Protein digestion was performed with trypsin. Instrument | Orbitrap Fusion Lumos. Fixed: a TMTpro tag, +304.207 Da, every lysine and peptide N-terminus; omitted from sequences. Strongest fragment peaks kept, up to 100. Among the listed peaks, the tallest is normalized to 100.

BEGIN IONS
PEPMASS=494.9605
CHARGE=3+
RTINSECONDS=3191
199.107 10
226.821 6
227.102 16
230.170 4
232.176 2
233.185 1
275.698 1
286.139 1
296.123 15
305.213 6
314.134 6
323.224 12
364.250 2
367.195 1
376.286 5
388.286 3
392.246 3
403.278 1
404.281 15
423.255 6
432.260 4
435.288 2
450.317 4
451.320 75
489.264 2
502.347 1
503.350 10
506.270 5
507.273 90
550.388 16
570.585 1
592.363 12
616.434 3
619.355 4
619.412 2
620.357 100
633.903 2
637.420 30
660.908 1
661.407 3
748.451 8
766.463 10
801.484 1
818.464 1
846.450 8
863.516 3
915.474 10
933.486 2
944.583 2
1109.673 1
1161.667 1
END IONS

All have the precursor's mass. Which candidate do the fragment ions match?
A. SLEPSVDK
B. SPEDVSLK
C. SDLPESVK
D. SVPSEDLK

C. Matched fragment ions of the b and y series: 3 for A, 2 for B, 12 for C and 2 for D.

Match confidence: secure
Ions assigned:
199.107  internal-PE-28
227.102  internal-PE
275.698  y2^2
296.123  internal-PES-18
305.213  cleaved tag
314.134  internal-PES
364.250  a1
392.246  b1
423.255  y5-18^2
432.260  y5^2
451.320  y1
489.264  b2-18
507.273  b2
550.388  y2
592.363  a3
619.412  y3-18
620.357  b3
637.420  y3
748.451  y4-18
766.463  y4
846.450  b5
863.516  y5
915.474  b6-18
933.486  b6